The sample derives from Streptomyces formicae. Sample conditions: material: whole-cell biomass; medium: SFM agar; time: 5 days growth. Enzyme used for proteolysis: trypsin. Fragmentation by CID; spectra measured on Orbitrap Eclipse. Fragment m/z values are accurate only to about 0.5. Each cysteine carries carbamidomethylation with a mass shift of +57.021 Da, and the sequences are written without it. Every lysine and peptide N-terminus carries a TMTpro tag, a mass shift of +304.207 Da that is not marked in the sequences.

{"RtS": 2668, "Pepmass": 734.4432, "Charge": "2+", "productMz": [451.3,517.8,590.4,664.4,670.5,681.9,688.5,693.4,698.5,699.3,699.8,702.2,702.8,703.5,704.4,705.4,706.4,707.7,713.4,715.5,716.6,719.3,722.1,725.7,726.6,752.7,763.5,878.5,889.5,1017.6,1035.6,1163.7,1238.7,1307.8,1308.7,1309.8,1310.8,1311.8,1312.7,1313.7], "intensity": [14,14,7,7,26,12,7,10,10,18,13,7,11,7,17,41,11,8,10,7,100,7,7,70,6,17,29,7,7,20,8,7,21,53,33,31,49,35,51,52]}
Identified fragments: {"y1": 451.3, "y6^2+": 517.8, "b2": 590.4, "b3-17": 688.5, "b3": 705.4, "b3 isotope": 706.4, "precursor-18^2+": 725.7, "y4": 763.5, "y5": 878.5, "b5": 889.5, "b6": 1017.6}
Best candidate: ERDALQK (0.99)
Mods: only the fixed ones
Formula: C51[13C]14H112N14[15N]4O19
Error: +1.1 ppm
Intensity explained: 26%
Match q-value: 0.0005
Protein match: non-specific serine/threonine protein kinase (KY5_2389c, A0A291Q7F2)
Taxon: Streptomyces formicae
Neutral mass: 1466.872 Da
Stretches of unproven order: A4-L5